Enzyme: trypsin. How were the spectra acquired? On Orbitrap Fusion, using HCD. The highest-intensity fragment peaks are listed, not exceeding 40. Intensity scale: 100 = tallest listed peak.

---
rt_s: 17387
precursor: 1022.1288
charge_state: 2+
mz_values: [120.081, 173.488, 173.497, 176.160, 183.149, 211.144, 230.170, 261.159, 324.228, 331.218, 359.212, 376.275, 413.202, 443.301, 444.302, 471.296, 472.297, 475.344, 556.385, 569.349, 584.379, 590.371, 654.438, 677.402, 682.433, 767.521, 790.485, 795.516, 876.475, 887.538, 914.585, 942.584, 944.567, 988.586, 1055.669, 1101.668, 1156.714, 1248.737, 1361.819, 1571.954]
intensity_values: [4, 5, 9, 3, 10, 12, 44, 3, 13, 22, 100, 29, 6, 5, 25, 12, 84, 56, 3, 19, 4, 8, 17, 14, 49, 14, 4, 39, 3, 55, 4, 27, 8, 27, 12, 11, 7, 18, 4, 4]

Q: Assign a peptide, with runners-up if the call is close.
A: [TMT6plex]-ELPLIFITPLSDVK[TMT6plex]
Confidence in the match: 99%

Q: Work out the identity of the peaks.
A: F immonium 120.081, int. LP-CO 183.149, int. LP 211.144, tag ion 230.170, int. IF 261.159, int. LPL 324.228, a1 331.218, b1 359.212, y1 376.275, int. PLSD 413.202, a2 444.302, int. PLIF 471.296, b2 472.297, y2 475.344, b3 569.349, int. PLIFI 584.379, y3 590.371, a4 654.438, y4 677.402, b4 682.433, a5 767.521, y5 790.485, b5 795.516, y6 887.538, a6 914.585, b6 942.584, y7 988.586, b7 1055.669, y8 1101.668, b8 1156.714, y9 1248.737, y10 1361.819, y12 1571.954

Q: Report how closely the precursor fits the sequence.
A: Theoretical m/z = 1022.1289, thus error = -0.1 ppm.

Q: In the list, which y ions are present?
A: y1, y2, y3, y4, y5, y6, y7, y8, y9, y10 and y12.

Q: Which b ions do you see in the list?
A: b1, b2, b3, b4, b5, b6, b7 and b8.

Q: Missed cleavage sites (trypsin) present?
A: Missed cleavages: none.